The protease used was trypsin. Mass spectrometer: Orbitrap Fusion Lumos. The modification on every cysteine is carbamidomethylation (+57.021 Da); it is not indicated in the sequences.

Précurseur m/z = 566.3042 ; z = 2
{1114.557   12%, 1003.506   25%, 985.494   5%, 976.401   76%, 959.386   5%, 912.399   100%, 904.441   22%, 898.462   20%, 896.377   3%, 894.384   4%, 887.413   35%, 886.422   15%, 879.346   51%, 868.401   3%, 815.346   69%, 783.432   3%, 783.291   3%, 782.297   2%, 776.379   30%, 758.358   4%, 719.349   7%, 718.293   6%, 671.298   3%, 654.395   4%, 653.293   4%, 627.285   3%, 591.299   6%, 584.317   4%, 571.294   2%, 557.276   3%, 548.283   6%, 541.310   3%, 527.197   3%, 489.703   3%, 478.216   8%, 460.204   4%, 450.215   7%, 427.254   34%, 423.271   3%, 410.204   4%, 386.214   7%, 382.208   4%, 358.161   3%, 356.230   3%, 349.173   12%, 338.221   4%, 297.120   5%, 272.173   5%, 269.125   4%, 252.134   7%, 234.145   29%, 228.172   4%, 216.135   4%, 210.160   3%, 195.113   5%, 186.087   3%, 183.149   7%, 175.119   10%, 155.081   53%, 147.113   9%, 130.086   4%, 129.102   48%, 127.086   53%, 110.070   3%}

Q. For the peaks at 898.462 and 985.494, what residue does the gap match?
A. The gap amounts to 87.032; the matching residue is serine (S) at residue mass 87.032.

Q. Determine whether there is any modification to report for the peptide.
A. No modifications to list.

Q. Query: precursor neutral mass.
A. 1130.594 Da, i.e. (m/z − 1.00728) × 2.

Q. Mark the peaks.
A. y1+ 147.113, y2+ 234.145, y3+ 349.173, y4+ 478.216, y5+ 591.299, y7+ 719.349, y8+ 776.379, y9+ 904.441, y10+ 1003.506, b2+ 228.172, b3+ 356.230, b6+ 541.310, b7+ 654.395, b8+ 783.432, b9+ 898.462, b10+ 985.494, y1-H2O+ 129.102, y1-NH3+ 130.086, y2-H2O+ 216.135, y4-H2O+ 460.204, y9-H2O+ 886.422, y9-NH3+ 887.413, b2-H2O+ 210.160, b3-H2O+ 338.221, int. GGA 186.087, int. LED 358.161

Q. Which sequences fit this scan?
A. KVQGGALEDSK
P(correct): 0.99
Probable co-eluting peptide: GPPPGCDQM[Oxidation]R/2 at m/z 565.74, with b2+ 155.081, y1+ 175.119, b3+ 252.134, y3+ 450.215, y6+ 782.297, y7+ 879.346, y8+ 976.401